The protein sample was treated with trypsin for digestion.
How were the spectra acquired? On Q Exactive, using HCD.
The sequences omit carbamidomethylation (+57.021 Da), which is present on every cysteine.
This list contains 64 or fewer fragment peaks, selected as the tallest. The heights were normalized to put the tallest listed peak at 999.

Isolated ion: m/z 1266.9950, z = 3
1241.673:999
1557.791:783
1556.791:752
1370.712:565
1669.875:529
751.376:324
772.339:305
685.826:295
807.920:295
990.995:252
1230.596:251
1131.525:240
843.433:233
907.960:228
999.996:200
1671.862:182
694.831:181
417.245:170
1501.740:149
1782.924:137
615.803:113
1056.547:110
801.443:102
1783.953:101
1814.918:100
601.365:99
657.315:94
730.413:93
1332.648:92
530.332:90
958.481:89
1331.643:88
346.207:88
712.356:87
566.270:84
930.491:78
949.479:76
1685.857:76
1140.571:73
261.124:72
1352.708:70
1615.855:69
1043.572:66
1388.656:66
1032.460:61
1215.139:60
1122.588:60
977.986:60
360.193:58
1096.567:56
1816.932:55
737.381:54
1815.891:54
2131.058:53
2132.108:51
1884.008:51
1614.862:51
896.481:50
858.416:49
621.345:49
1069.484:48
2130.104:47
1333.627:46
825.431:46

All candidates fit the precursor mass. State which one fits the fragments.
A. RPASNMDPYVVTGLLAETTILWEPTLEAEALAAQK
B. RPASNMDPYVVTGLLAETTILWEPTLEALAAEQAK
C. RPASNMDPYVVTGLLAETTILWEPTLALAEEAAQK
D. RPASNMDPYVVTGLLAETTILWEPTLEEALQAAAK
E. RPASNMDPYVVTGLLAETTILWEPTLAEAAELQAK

Answer: A, RPASNMDPYVVTGLLAETTILWEPTLEAEALAAQK.

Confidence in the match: 0.99
Fragment annotation: 1241.673 y12, 1557.791 y14 isotope, 1556.791 y14, 1370.712 y13, 1669.875 y15, 751.376 b14 2+, 772.339 b7, 685.826 b13-H2O 2+, 807.920 b15 2+, 1230.596 b11, 1131.525 b10, 843.433 b16 2+, 907.960 b17 2+, 999.996 b19-H2O 2+, 694.831 b13 2+, 417.245 y4, 1501.740 b14, 615.803 b11 2+, 1056.547 b20-H2O 2+, 801.443 y8, 1814.918 b17, 601.365 y6, 657.315 b6, 730.413 y7, 1332.648 b12 isotope, 530.332 y5, 958.481 b18 2+, 1331.643 b12, 346.207 y3, 566.270 b10 2+, 930.491 y9, 949.479 b18-H2O 2+, 1685.857 b16, 261.124 int(PY), 1352.708 y13-H2O, 1043.572 y10, 1388.656 b13, 1032.460 b9, 1215.139 b22 2+, 360.193 int(PYV), 1884.008 y17, 621.345 y12 2+, 2130.104 b20